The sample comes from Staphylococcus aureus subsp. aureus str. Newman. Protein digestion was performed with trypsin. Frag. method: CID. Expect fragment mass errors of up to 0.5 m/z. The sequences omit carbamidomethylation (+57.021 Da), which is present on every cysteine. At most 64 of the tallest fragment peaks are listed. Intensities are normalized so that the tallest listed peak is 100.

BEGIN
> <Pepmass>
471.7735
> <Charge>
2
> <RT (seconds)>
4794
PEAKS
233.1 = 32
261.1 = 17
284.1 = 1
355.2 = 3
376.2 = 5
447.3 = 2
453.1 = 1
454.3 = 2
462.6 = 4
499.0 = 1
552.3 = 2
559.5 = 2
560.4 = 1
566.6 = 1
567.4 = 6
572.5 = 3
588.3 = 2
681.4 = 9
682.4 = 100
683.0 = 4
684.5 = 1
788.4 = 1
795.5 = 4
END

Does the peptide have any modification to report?
Affirmative: a heavy SILAC label on K8.

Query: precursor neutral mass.
Computed: 941.532 Da. Method: (m/z − 1.00728) × 2.

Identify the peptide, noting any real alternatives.
FIDVLAEK(+8), probability 99%

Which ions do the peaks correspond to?
y2 at 284.1, y3 at 355.2, y5 at 567.4, y6 at 682.4, y7 at 795.5, b2 at 261.1, b3 at 376.2, b5 at 588.3, b7 at 788.4, a2 at 233.1

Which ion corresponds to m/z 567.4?
The ion y5 gives the peak at m/z 567.4; it corresponds to the last 5 residues (VLAEK), charge 1+.

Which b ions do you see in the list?
b2, b3, b5 and b7.